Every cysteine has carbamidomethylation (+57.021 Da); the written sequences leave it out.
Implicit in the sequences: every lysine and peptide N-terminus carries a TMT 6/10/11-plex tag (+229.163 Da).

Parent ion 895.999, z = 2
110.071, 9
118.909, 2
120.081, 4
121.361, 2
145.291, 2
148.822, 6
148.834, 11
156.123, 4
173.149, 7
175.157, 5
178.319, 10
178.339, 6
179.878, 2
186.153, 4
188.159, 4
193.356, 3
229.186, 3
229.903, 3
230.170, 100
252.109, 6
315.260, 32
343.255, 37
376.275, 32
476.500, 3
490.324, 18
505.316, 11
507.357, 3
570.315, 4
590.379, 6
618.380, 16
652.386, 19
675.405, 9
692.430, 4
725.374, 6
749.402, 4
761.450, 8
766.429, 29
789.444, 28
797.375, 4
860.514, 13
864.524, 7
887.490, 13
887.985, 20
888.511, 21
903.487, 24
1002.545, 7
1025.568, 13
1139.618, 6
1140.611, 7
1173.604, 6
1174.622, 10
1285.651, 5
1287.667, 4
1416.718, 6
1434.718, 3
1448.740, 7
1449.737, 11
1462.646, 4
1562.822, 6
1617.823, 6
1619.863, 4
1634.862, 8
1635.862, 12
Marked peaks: 376.275 [y1]; 505.316 [y2]; 652.386 [y3]; 766.429 [y4]; 903.487 [y5]; 1002.545 [y6]; 1173.604 [y8]; 1448.740 [y10]; 343.255 [b1]; 490.324 [b2]; 618.380 [b3]; 675.405 [b4]; 789.444 [b5]; 888.511 [b6]; 1025.568 [b7]; 1139.618 [b8]; 570.315 [b8²⁺]; 749.402 [y4-NH3]; 315.260 [a1]; 590.379 [a3]; 761.450 [a5]; 860.514 [a6]; 887.490 [precursor-NH3²⁺]; 252.109 [internal-HN]; 110.071 [imm. H]; 120.081 [imm. F]; 230.170 [whole tag]; 887.985 [precursor-NH3²⁺ isotope]; 1449.737 [y10 isotope]
Shortlist:
  IFQGNVHNFEK, probability 99%
Share of listed intensity explained: 74% | Source protein: U5 small nuclear ribonucleoprotein 40 kDa protein (SNRNP40, Q96DI7) | Position in protein: 276-286 | Observed mass: 1789.983 Da | Stretches of unproven order: none

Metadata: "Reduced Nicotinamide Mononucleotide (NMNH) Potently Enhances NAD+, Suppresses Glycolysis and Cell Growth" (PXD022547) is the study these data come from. In terms of species, the sample is from Homo sapiens. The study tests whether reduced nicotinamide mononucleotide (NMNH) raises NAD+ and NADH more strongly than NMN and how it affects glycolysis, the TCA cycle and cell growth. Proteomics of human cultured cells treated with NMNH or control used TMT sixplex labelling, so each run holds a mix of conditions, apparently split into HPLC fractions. Proteins were digested with trypsin. The mass spectrometer used was Orbitrap Fusion Lumos, with HCD as the fragmentation method.